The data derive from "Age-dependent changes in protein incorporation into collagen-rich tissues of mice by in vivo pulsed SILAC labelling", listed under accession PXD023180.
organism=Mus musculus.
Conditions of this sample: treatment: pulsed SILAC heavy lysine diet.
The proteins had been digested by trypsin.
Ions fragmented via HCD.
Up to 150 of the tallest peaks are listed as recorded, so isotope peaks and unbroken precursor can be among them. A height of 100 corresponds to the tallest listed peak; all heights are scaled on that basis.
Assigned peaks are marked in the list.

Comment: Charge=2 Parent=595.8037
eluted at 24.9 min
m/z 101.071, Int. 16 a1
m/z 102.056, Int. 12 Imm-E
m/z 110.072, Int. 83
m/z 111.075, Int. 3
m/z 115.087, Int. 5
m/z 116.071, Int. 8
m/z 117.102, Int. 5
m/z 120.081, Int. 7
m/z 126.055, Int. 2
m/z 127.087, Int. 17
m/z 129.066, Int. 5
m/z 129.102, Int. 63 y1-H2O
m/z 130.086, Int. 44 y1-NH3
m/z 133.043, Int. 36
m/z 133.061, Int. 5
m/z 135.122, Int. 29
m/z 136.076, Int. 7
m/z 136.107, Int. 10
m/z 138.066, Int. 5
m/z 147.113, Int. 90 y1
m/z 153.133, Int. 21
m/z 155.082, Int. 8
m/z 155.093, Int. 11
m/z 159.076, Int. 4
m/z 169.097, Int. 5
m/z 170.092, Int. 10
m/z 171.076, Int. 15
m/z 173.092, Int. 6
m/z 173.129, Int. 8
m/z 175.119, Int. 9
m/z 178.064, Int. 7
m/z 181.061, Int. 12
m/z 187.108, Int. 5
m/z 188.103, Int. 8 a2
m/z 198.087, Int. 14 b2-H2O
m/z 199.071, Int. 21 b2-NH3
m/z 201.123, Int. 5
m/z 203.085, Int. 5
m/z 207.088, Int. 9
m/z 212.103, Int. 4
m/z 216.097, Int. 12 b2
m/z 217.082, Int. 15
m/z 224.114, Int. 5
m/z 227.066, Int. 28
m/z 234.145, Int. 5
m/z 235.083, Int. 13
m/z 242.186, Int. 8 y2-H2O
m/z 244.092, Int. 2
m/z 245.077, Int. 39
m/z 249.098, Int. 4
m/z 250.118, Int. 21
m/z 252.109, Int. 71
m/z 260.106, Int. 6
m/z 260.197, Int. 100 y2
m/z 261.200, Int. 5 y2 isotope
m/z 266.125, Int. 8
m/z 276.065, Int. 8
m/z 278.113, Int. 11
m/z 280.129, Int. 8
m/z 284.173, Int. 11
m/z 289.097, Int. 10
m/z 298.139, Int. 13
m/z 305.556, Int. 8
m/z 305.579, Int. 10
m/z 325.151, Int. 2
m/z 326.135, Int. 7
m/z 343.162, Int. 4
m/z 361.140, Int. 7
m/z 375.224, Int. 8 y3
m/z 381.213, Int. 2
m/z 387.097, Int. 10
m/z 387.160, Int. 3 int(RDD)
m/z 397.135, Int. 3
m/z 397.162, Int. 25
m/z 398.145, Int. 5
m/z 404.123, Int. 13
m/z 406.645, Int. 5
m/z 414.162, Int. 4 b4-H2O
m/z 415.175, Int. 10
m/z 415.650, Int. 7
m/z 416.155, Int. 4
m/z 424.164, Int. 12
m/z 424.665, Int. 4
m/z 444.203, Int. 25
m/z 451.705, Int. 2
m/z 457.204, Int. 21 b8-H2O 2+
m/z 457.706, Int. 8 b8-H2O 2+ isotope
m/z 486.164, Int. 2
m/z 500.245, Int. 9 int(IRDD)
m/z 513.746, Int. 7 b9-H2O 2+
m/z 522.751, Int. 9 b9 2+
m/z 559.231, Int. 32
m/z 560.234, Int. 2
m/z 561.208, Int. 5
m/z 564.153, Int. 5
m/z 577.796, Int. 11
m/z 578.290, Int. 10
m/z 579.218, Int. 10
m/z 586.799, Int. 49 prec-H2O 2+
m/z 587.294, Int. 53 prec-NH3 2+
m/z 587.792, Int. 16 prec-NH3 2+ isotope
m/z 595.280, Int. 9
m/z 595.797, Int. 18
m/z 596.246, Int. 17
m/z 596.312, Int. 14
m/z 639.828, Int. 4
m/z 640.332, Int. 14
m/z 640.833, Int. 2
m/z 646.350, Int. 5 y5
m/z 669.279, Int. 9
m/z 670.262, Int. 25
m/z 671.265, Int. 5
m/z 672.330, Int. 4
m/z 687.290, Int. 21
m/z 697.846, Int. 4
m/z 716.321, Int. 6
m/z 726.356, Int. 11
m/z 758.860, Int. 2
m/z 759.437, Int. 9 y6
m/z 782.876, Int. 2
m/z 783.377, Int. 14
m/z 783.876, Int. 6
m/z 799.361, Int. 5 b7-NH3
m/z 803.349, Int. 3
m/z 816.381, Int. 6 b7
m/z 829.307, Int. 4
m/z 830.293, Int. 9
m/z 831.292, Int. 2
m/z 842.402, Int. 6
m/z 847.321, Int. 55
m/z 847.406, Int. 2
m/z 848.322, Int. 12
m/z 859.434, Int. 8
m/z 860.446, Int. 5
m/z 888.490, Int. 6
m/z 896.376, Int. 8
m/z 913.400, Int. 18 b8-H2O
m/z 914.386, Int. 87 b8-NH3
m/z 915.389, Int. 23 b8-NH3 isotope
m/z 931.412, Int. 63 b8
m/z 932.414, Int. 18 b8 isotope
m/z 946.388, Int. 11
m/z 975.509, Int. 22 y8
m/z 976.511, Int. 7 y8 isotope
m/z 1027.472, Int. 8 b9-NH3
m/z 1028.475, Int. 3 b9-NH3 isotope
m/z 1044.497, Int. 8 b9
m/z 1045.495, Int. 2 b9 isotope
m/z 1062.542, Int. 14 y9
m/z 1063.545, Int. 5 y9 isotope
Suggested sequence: QSSEIRDDIK, confident
Modified residues: none; Chemical formula: C48H83N15O20; Mass error: -0.9 ppm; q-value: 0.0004; Protein: Nebulin (Neb, A0A571BF58); Order not shown by the fragments: S3-E4, R6-D7